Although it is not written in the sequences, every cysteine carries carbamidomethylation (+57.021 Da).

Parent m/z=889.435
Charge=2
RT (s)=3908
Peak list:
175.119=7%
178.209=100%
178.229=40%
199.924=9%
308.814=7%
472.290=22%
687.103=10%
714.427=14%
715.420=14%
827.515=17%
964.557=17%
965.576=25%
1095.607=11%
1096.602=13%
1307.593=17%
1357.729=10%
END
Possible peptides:
* GGFCNFMHLK[GG]PISR, probability 0.90
Calculated monoisotopic mass: 1776.8552 Da | Intensity explained: 31% | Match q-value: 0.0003 | Source protein: Splicing factor U2AF 35 kDa subunit (U2AF1, Q01081) | Protein positions: 166-179 | Species: Homo sapiens | Order not fixed by the main ion series: G1-F6, P11-S13
Fragment ions:
* 175.119 = y1
* 472.290 = y4
* 714.427 = y5
* 827.515 = y6
* 964.557 = y7
* 1095.607 = y8
* 1096.602 = y8 isotope

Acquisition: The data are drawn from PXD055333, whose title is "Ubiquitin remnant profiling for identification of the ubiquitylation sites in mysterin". The sample analysed here came from Homo sapiens. Sample conditions: strain: HEK293T; material: cells; genotype: mysterin RING finger mutant (H4014N) overexpression; extract: K-ε-GG ubiquitin remnant peptide enrichment. Digestion: trypsin. These are HCD spectra acquired on Orbitrap Fusion Lumos.